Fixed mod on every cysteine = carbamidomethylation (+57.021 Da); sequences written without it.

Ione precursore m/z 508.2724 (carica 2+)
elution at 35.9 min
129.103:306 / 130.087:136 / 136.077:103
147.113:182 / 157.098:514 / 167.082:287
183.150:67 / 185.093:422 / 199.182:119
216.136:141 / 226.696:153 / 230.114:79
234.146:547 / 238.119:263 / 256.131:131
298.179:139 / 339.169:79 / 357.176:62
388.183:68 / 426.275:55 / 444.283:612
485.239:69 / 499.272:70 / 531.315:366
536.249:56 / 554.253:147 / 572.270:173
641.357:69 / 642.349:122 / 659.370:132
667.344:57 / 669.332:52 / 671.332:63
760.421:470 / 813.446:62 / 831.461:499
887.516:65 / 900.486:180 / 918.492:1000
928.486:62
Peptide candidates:
1. PSATQSPISK, confident
Elemental formula: C43H74N12O16
Intensity explained: 90%
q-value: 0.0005
Organism: Homo sapiens
Order not fixed by the main ion series: P7-I8
Fragment assignments: [(147.113, "y(1)"), (234.146, "y(2)"), (444.283, "y(4)"), (531.315, "y(5)"), (659.370, "y(6)"), (760.421, "y(7)"), (831.461, "y(8)"), (918.492, "y(9)"), (185.093, "b(2)"), (256.131, "b(3)"), (357.176, "b(4)"), (485.239, "b(5)"), (572.270, "b(6)"), (129.103, "y(1)-H2O"), (130.087, "y(1)-NH3"), (216.136, "y(2)-H2O"), (426.275, "y(4)-H2O"), (641.357, "y(6)-H2O"), (642.349, "y(6)-NH3"), (813.446, "y(8)-H2O"), (900.486, "y(9)-H2O"), (167.082, "b(2)-H2O"), (238.119, "b(3)-H2O"), (339.169, "b(4)-H2O"), (554.253, "b(6)-H2O"), (157.098, "a(2)"), (499.272, "precursor-H2O++"), (230.114, "internal-TQ"), (298.179, "internal-SPI"), (388.183, "internal-SATQ")]

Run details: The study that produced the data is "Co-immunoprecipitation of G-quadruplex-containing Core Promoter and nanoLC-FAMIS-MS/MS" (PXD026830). organism=Homo sapiens. Sample conditions: strain: HEK293T; material: nuclear extract; extract: pull-down with biotinylated G4-containing core promoter DNA; treatment: vehicle (DMSO). The digesting enzyme was trypsin. The instrument in this experiment was Orbitrap Exploris 480; ions were fragmented by HCD.